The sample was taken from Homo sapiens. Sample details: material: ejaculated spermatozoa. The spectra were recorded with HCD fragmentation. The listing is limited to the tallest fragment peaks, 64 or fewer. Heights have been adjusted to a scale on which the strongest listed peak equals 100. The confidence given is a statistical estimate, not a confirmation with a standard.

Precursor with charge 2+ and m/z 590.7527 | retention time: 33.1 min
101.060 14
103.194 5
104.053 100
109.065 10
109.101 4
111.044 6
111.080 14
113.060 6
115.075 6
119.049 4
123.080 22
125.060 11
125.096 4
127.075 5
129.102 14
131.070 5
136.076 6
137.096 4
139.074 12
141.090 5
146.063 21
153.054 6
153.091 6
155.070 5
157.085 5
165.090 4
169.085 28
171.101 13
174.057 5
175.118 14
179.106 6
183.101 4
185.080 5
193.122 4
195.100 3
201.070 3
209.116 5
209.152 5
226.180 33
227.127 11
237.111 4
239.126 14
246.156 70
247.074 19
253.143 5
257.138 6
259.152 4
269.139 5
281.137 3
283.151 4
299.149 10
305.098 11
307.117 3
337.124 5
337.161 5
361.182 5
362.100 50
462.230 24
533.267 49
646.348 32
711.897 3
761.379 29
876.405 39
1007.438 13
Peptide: [+42.0106]-MMDDLATDAR
How sure: high
Chemical formula: C46H77N13O19S2
Calculated mass: 1179.4900 Da
Precursor mass error: +0.7 ppm
Protein match: FAD-linked sulfhydryl oxidase ALR (GFER, P55789)
Protein positions: 26-35
Protein's organism: Homo sapiens
Measured neutral mass: 1179.491 Da
Fragment annotation:
175.118	y(1)
246.156	y(2)
361.182	y(3)
462.230	y(4)
533.267	y(5)
646.348	y(6)
761.379	y(7)
876.405	y(8)
1007.438	y(9)
174.057	b(1)
305.098	b(2)
146.063	a(1)
247.074	internal-MD
362.100	internal-MDD
104.053	Imm-M